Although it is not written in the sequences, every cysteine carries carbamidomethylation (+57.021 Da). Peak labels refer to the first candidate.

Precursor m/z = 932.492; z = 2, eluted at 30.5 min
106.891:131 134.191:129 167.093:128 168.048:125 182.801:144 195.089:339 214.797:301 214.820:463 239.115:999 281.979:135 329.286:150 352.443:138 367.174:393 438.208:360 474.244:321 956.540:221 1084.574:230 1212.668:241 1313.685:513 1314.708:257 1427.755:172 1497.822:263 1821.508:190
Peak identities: b2 239.12 | b3 367.17 | b4 438.21 | y4 474.24 | y9 956.54 | y10 1084.57 | y11 1212.67 | y12 1313.69 | y14 1497.82
Top hit: THQALTQQAAQVIGNQR - 99%
PTMs: none
Intensity explained: 56%
Bond coverage: 8 of 16
Protein: PspA protein (pspA, P9WHP5)
Protein positions: 40-56
Precursor neutral mass: 1862.969 Da
Order not shown by the fragments: T1-H2, A9-I13, G14-R17

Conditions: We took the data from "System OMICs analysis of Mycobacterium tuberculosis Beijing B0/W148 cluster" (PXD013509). The sample was sourced from Mycobacterium tuberculosis. Recorded for this sample: material: cells; medium: Middlebrook 7H9 with OADC; extract: whole-cell lysate, in-gel trypsin digest. Protease: trypsin. Acquired on Q Exactive.